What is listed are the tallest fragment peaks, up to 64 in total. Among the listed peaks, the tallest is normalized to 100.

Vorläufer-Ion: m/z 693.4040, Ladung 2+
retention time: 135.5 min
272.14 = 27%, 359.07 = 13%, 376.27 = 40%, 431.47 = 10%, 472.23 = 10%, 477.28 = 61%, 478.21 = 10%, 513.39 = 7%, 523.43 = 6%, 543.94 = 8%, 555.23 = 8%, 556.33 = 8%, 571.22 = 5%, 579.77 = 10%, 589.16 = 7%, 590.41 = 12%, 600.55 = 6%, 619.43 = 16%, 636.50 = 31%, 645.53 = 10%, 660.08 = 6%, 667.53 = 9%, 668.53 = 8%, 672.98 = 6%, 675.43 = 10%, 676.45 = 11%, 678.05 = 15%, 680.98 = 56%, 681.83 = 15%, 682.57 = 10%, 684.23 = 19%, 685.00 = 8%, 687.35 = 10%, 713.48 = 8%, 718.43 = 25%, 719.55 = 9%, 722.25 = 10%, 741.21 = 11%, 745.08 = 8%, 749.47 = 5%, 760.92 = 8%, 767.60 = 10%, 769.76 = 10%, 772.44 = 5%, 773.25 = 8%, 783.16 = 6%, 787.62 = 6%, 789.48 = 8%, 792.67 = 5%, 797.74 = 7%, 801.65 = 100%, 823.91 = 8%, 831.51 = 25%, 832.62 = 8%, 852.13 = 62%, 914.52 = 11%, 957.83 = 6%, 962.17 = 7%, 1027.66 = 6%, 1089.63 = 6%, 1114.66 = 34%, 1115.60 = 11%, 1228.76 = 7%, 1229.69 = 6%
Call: (+229.16)-ELFVLPGEPR (0.99)
PTMs: a TMT 6/10/11-plex tag on the N-terminus; Monoisotopic mass: 1384.7917 Da; Precursor error: +1.2 ppm; Protein: Low-density lipoprotein receptor-related protein 8 (LRP8, Q14114); Residues whose order the peaks leave open: P6-E8, P9-R10
Annotated peaks: {"y2": 272.14, "b1": 359.07, "b2": 472.23, "y5": 555.23, "b3": 619.43, "precursor-18^2": 684.23, "b4": 718.43, "b4 isotope": 719.55, "y7-18": 749.47, "b5": 831.51, "b5 isotope": 832.62, "y8": 914.52, "y9": 1027.66, "b8": 1114.66, "b8 isotope": 1115.60}

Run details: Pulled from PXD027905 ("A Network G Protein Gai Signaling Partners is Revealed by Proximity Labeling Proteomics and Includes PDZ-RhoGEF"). The biological material was derived from Homo sapiens. Protease used: trypsin. The instrument in this experiment was Orbitrap Fusion; ions were fragmented by CID. Expect fragment mass errors of up to 0.5 m/z.